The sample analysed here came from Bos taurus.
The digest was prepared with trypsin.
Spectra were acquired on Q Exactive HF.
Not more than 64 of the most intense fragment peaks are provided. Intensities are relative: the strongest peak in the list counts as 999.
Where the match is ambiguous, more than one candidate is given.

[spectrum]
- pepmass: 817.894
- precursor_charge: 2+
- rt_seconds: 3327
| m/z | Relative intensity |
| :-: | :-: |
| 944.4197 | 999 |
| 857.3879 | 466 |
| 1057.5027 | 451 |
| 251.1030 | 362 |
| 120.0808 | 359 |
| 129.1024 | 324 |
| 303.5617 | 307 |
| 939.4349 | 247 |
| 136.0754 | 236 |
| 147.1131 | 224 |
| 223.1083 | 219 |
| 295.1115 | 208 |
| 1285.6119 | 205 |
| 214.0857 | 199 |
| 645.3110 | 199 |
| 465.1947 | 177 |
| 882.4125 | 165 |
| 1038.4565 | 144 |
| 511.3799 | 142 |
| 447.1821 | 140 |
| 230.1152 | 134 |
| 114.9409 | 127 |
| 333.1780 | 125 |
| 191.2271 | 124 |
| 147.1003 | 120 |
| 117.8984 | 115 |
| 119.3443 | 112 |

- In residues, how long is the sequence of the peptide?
  It contains 14 residues.

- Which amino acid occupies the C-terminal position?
  Arginine, written R.

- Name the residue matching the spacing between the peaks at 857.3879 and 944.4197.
  Delta = 87.0318; match: serine (S) (residue mass 87.0320).

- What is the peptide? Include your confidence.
  SYVDLISPDC[Propionamide]QAPR [high, 99%]

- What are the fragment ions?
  [(645.3110, "y5"), (857.3879, "y7"), (944.4197, "y8"), (1057.5027, "y9"), (1285.6119, "y11"), (251.1030, "b2"), (465.1947, "b4"), (447.1821, "b4-H2O"), (223.1083, "a2"), (136.0754, "Y immonium")]

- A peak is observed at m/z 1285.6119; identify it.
  The identity of the m/z 1285.6119 peak is y11: the last 11 residues (DLISPDCQAPR), charge 1+.

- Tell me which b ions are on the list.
  b2 and b4.